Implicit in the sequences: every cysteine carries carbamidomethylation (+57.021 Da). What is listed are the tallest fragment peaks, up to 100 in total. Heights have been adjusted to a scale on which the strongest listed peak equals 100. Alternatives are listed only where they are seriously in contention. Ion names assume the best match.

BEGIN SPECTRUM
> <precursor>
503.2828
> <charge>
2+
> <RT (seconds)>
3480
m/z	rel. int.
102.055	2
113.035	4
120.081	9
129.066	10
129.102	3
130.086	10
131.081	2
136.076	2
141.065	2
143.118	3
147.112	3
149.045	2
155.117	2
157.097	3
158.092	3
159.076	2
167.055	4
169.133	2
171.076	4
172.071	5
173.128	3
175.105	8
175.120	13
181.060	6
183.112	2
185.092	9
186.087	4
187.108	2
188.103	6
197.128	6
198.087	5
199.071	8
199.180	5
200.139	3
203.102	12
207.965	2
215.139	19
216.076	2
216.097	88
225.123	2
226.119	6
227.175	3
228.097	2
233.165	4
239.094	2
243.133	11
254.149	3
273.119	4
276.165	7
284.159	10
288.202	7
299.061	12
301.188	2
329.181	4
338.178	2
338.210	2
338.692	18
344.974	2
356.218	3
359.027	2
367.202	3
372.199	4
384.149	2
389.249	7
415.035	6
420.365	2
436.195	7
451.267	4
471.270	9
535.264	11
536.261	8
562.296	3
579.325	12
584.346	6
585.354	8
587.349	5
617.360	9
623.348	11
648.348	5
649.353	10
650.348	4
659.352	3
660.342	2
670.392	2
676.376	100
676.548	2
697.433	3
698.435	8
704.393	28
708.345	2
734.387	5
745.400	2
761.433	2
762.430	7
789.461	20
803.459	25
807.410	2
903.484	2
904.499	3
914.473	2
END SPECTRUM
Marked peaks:
* 704.393 = y6
* 803.459 = y7
* 175.120 = y1
* 203.102 = b2
* 284.159 = b3-H2O
* 185.092 = b2-H2O
* 617.360 = y5
* 175.105 = a2
* 288.202 = y2
* 904.499 = y8
* 158.092 = y1-NH3
* 102.055 = Imm-E
Peptide: TTVSLSELR
Estimated confidence: strong, 95%
Mods: none | Chemical formula: C42H76N12O16 | Share of listed intensity explained: 17% | Bonds covered: 6 of 8 | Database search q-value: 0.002 | Measured neutral mass: 1004.551 Da | Order not fixed by the main ion series: L5-E7
Another precursor seems to contribute: TNLPQLYR (2+, m/z 502.78): b2 216.097, b3 329.181, y3 451.267, y4 579.325, y5 676.376, y6 789.461

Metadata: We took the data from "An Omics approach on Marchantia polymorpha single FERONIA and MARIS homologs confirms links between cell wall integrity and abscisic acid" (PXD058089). The sample derives from Marchantia polymorpha. Sample conditions: run type: fraction series; material: thallus with rhizoids; pooled conditions: Tak-1, Tak-2, Mpfer-1, Mpmri-1; extract: strong cation exchange fractionation; fraction: SCX fraction 7. Proteins were digested with trypsin. Spectra from Q Exactive Plus, fragmentation method HCD.